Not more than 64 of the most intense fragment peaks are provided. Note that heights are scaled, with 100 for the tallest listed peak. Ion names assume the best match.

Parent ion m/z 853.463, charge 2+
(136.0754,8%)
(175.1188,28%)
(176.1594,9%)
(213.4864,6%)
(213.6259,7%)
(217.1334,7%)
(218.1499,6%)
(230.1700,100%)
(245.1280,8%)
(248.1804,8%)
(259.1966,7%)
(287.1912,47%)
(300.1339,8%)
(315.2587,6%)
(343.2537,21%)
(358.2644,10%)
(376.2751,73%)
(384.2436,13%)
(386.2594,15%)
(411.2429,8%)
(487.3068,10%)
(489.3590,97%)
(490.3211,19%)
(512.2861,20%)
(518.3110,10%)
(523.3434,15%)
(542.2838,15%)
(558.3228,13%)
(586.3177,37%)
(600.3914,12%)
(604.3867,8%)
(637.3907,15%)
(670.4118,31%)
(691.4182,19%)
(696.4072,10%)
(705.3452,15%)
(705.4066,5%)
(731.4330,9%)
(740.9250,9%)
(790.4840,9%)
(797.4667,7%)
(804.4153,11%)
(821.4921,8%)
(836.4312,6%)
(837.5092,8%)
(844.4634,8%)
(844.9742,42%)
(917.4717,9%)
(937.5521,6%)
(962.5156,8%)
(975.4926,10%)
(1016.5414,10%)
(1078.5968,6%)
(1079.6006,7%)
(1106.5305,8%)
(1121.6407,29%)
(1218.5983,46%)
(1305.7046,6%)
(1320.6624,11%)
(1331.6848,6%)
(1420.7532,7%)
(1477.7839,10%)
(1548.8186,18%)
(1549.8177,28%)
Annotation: 175.1188 -> y1 | 518.3110 -> y4 | 975.4926 -> y9 | 1106.5305 -> y10 | 1320.6624 -> y12 | 287.1912 -> b1 | 386.2594 -> b2 | 487.3068 -> b3 | 600.3914 -> b4 | 731.4330 -> b5 | 962.5156 -> b8 | 259.1966 -> a1 | 358.2644 -> a2 | 844.4634 -> prec-H2O++ | 230.1700 -> tag ion
Ranked matches:
1. [TMT6plex]-GVTLMGSSPEMLVR [99%]
Modified residues: a TMT 6/10/11-plex tag on the N-terminus; Theoretical neutral mass: 1704.9106 Da; Intensity explained: 27%; Backbone bonds with an ion: 8 of 13; From protein: Anthranilate synthase component I family protein (DQK91_05025, A0A6P1ZKA9); Protein positions: 255-268; Measured neutral mass: 1704.911 Da; Cleavage: one end was not made by the enzyme

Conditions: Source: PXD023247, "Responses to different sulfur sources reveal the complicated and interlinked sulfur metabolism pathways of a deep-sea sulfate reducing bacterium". This one is from Oceanidesulfovibrio marinus. Sample details: run type: fraction series; strain: CS1; material: cells. The protease here was trypsin. The measurements used Q Exactive Plus as the mass spectrometer and HCD for fragmentation.